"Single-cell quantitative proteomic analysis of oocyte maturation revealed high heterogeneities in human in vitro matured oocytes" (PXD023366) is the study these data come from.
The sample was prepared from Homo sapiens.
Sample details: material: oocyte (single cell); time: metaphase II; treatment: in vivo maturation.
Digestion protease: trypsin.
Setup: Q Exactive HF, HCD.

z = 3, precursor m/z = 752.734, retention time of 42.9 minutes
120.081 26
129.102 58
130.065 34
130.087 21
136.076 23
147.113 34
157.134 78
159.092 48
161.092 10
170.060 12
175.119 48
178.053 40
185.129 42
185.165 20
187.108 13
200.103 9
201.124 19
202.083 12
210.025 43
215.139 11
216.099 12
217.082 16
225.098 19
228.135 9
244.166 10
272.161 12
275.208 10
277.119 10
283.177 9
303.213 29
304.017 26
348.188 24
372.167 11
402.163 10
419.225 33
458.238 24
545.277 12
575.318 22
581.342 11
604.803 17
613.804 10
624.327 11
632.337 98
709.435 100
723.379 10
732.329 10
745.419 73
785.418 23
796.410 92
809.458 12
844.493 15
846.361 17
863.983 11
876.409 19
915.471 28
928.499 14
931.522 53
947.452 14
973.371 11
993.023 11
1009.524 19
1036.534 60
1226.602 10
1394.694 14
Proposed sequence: ALSEEVRPQDTVSVIGGVAGGSK
ID confidence: very strong
Could also be: none in contention
Modifications: none; Theoretical neutral mass: 2255.1757 Da; Explained intensity: 49%; Protein's organism: Homo sapiens; Stretches of unproven order: A1-L2, V6-R7, P8-T11, G17-V18, G20-S22
Ion assignments: 129.102 -> y1-H2O, 130.087 -> y1-NH3, 147.113 -> y1, 157.134 -> a2, 185.129 -> b2, 187.108 -> VS internal, 201.124 -> LS internal, 202.083 -> GGS internal, 217.082 -> SE internal, 228.135 -> IGG internal, 244.166 -> a3, 272.161 -> b3, 348.188 -> y4, 419.225 -> y5, 575.318 -> y7, 604.803 -> b11-H2O++, 613.804 -> b11++, 632.337 -> y8, 745.419 -> y9, 785.418 -> b7, 844.493 -> y10, 863.983 -> y18++, 928.499 -> y19++, 931.522 -> y11, 993.023 -> y20++, 1036.534 -> y21++, 1226.602 -> b11, 1394.694 -> b13-H2O